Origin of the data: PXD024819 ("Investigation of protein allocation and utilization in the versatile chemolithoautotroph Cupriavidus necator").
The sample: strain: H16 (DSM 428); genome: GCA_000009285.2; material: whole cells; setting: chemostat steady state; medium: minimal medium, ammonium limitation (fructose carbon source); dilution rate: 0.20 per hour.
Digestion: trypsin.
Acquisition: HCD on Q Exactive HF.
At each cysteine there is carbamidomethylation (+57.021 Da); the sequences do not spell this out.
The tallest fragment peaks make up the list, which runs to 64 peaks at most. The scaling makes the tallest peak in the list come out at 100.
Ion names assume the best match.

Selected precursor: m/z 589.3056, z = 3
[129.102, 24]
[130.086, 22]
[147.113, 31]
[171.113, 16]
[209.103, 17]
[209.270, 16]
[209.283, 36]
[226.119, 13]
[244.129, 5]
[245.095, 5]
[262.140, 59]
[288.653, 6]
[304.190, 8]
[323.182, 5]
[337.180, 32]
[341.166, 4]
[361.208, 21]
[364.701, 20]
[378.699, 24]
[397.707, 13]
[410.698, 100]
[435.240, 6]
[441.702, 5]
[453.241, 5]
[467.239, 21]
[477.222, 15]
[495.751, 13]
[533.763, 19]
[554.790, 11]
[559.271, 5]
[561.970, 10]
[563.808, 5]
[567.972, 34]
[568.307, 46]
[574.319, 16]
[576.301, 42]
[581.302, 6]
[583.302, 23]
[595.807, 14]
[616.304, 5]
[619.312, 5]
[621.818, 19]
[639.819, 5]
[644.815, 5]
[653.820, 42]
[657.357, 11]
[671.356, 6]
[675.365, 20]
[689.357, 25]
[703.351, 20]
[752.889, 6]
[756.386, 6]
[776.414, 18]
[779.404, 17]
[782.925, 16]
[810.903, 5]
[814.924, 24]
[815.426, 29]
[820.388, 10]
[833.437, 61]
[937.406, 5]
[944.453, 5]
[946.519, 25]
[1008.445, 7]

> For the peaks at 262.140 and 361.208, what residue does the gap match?
Gap of 99.068 observed, consistent with residue mass 99.068 for valine (V).

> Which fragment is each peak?
147.113	y1 +K
262.140	y2 +D
361.208	y3 +V
574.319	y6 +GGV
675.365	y7 +T
776.414	y8 +T
833.437	y9 +G
946.519	y10 +L
595.807	y12^2 +PM(+15.99)
779.404	y15^2 +RPN
814.924	y16^2 +A
209.103	b2 +HA
576.301	b5 +RPN
288.653	b5^2
337.180	b6^2 +P
820.388	b7 +M(+15.99)
410.698	b7^2
467.239	b8^2 +L
495.751	b9^2 +G
653.820	b13^2
703.351	b14^2 +V
752.889	b15^2 +V
129.102	y1-18
130.086	y1-17
244.129	y2-18
657.357	y7-18
815.426	y9-18
563.808	y12-64^2
782.925	y16-64^2
559.271	b5-17
756.386	b7-64
616.304	b12-18^2
644.815	b13-18^2
567.972	parent-64^3
583.302	parent-18^3
171.113	internal-LG
245.095	internal-PM(+15.99)
568.307	parent-64^3 M+1

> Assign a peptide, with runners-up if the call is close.
HARPNPM(+15.99)LGTTGGVVDK
ID confidence: very high

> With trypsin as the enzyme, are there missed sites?
No missed cleavages.

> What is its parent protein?
Large ribosomal subunit protein uL24 (rplX, Q0K630), residues 43 to 59.

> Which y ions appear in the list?
y1, y2, y3, y6, y7, y8, y9, y10, y12, y15 and y16.